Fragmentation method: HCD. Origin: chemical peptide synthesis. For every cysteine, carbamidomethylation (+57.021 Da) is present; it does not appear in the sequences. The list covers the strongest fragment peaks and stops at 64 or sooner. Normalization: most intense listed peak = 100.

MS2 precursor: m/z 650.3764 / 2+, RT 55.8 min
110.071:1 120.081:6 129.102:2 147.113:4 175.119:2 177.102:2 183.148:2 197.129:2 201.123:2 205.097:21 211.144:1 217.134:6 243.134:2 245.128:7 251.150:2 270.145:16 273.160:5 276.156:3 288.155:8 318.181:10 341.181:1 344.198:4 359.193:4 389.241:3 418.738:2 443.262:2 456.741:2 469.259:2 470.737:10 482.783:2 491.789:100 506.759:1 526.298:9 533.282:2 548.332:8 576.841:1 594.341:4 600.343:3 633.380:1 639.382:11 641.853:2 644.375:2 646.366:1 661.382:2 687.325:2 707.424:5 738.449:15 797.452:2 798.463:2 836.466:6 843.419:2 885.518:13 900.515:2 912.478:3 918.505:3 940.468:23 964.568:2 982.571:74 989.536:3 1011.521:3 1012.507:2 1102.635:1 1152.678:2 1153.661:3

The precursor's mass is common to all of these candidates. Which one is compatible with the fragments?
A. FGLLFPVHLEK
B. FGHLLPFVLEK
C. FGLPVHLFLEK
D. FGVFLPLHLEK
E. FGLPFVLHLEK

Which one? E, FGLPFVLHLEK. b and y ions that find a matching peak: 12 for A, 8 for B, 13 for C, 11 for D and 15 for E.

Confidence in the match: 99%
Matched peaks:
110.071	imm(H)
120.081	imm(F)
129.102	y1-H2O
147.113	y1
177.102	a2
183.148	internal LP-CO
205.097	b2
211.144	internal LP
217.134	internal PF-CO
243.134	internal LE
245.128	internal PF
251.150	internal LH
276.156	y2
318.181	b3
344.198	internal PFV
389.241	y3
443.262	y7++
482.783	y8-H2O++
491.789	y8++
526.298	y4
548.332	y9++
576.841	y10++
594.341	internal PFVLH
639.382	y5
707.424	internal PFVLHL
738.449	y6
885.518	y7
964.568	y8-H2O
982.571	y8
1152.678	y10